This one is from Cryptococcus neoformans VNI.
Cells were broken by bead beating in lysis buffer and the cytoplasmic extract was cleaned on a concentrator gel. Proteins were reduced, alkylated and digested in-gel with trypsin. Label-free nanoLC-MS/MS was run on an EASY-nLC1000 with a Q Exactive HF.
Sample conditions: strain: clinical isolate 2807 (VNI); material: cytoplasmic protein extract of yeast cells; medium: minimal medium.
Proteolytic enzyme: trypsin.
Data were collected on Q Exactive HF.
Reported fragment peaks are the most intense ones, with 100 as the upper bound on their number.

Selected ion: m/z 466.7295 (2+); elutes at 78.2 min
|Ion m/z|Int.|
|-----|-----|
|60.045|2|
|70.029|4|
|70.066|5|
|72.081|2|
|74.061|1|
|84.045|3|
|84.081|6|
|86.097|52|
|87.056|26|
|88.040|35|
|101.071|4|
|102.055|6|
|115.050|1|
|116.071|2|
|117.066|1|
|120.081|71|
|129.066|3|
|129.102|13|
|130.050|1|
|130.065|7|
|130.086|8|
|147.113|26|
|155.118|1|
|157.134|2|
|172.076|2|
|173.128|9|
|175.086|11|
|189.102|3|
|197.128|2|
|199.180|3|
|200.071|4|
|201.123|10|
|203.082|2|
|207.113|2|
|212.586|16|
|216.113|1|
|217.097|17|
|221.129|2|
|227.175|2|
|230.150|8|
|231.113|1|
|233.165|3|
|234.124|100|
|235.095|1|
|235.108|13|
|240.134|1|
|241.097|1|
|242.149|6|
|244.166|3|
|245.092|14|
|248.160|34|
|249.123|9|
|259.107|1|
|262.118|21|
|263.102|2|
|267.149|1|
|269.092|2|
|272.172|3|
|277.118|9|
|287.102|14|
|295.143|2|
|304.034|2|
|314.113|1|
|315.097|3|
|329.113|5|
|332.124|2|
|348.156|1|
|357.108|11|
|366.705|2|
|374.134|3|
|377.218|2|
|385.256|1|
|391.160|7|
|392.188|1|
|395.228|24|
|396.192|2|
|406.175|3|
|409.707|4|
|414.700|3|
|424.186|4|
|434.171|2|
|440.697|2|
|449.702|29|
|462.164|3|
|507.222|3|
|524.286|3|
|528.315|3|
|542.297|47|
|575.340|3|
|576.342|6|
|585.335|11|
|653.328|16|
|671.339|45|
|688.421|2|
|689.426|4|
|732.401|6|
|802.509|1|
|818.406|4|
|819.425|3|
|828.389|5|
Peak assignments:
  74.061 immonium T
  84.045 immonium E-H2O
  84.081 immonium K-NH3
  87.056 a1
  102.055 immonium E
  120.081 immonium F
  129.102 y1-H2O
  130.086 y1-NH3
  147.113 y1
  221.129 internal FT-CO
  230.150 y2-H2O
  231.113 internal FT-H2O
  234.124 a2
  245.092 b2-NH3
  248.160 y2
  249.123 internal FT
  259.107 internal FE-H2O
  262.118 b2
  267.149 internal FF-CO
  277.118 internal FE
  295.143 internal FF
  374.134 b3-NH3
  377.218 y3-H2O
  391.160 b3
  395.228 y3
  396.192 internal FFT
  406.175 internal FEF-H2O
  409.707 y6 2+
  424.186 internal FEF
  524.286 y4-H2O
  542.297 y4
  653.328 y5-H2O
  671.339 y5
  818.406 y6
Putative IDs: {"NFEFFTK": 0.99}
PTMs: none
Formula: C46H61N9O12
Theoretical neutral mass: 931.4440 Da
Precursor error: +0.5 ppm
Bonds covered: 6 of 6
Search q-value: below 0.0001
Protein: Inositol-3-phosphate synthase (INO1, J9VYL3)
Protein positions: 79-85
Organism: Cryptococcus neoformans
Residues the ladder does not order: none